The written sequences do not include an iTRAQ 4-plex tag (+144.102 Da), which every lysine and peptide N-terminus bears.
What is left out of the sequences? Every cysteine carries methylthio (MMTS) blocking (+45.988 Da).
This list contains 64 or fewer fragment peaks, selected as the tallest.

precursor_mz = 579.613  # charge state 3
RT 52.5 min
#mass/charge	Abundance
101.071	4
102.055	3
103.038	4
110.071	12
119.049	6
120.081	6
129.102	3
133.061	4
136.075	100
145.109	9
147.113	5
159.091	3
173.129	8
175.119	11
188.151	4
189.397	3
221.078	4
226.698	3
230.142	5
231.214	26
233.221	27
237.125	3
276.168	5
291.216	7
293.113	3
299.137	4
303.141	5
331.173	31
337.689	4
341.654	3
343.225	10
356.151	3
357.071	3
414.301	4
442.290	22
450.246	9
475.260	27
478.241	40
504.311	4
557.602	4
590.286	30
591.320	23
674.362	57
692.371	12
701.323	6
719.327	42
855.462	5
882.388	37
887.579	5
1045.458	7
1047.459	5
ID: ADFITYYEDAQTR
Confidence: high
Molecular formula: C75[13C]3H113N18[15N]O26; Intensity explained: 70%; Precursor neutral mass: 1735.817 Da; Order not shown by the fragments: A1-D2, A10-Q11
Fragment ions:
y1 175.119
y2 276.168
y4 475.260
y5 590.286
y6 719.327
y7 882.388
y8 1045.458
b2 331.173
b3 478.241
b4 591.320
b5 692.371
y6-H2O 701.323
b5-H2O 674.362
a1 188.151
a3 450.246
int. YE 293.113
immonium Q 101.071
immonium E 102.055
immonium F 120.081
immonium Y 136.075
cleaved tag 145.109

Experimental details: The study's record names Triticum aestivum and Triticum turgidum subsp. durum. Conditions of this sample: material: wholemeal flour (grain); extract: total extractable protein (50% 1-propanol, Tris-HCl, DTT), tryptic peptides; itraq mix: control cultivar (114, 116) and ATI-silenced line (115, 117). Protease used: trypsin. MS instrument: Q Exactive HF.